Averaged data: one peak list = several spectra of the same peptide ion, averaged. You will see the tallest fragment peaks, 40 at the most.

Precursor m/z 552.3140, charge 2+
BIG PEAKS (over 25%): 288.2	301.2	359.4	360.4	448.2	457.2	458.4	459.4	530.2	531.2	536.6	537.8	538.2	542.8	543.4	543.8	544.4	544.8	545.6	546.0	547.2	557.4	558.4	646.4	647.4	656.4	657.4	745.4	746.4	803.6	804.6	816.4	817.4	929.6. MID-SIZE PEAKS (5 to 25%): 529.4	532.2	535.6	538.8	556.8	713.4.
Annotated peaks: 288.2 = y2, 359.4 = y3, 458.4 = y4, 557.4 = y5, 656.4 = y6, 803.6 = y7, 301.2 = b3, 448.2 = b4, 547.2 = b5, 646.4 = b6, 745.4 = b7, 816.4 = b8, 929.6 = b9, 529.4 = b5-H2O, 543.4 = parent-H2O 2+, 459.4 = y4 M+1, 558.4 = y5 M+1, 647.4 = b6 M+1, 657.4 = y6 M+1, 746.4 = b7 M+1, 804.6 = y7 M+1, 817.4 = b8 M+1
Putative peptide: DGQFVVVALR (prob. 99%)
PTMs: none
Formula: C50H82N14O14
Calculated monoisotopic mass: 1102.6135 Da
Backbone bonds with an ion: 7 of 9
Order not fixed by the main ion series: D1-Q3

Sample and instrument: The sample originates from Danio rerio. MS/MS fragmentation: CID. Fragments were measured at unit resolution, so match them within 0.5 m/z.